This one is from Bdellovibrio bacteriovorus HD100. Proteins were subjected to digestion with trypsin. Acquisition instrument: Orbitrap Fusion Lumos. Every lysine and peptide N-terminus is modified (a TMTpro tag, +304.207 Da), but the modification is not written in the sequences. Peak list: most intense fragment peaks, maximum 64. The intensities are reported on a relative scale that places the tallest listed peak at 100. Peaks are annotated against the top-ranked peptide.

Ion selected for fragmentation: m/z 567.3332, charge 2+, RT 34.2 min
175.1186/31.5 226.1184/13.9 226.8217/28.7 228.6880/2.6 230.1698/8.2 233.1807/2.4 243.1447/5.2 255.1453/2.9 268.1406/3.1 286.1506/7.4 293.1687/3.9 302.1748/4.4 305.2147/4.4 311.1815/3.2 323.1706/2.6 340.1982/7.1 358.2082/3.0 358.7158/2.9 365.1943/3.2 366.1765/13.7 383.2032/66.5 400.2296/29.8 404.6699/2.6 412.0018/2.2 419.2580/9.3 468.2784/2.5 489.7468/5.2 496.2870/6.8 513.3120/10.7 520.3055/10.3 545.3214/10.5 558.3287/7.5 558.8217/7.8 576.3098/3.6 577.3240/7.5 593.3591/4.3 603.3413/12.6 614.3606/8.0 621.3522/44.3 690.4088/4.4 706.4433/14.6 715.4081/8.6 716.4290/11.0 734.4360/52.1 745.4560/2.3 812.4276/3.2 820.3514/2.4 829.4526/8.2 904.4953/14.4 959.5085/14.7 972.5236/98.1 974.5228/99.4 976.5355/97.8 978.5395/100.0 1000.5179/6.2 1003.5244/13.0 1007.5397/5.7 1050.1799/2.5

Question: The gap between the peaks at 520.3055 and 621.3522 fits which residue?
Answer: The two peaks differ by 101.0467; this matches threonine (T), residue mass 101.0477.

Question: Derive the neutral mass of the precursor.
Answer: In daltons, 1132.652, from (m/z − 1.00728) × 2.

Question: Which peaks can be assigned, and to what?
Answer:
175.1186,y1
400.2296,y3
513.3120,y4
614.3606,y5
715.4081,y6
358.2082,y6²⁺
419.2580,b1
520.3055,b2
621.3522,b3
734.4360,b4
286.1506,y2-NH3
383.2032,y3-NH3
496.2870,y4-NH3
603.3413,b3-H2O
716.4290,b4-H2O
593.3591,a3
706.4433,a4
558.3287,precursor-H2O²⁺
558.8217,precursor-NH3²⁺
305.2147,tag ion

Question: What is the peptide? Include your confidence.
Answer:
* NTTLPQR | firm

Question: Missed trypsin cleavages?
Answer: No, none.

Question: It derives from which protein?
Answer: ABC-type transporter (Bd2207, Q6ML16), residues 404 to 410.

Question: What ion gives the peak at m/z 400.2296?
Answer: Assignment for m/z 400.2296: y3, i.e. the last 3 residues (PQR), charge 1+.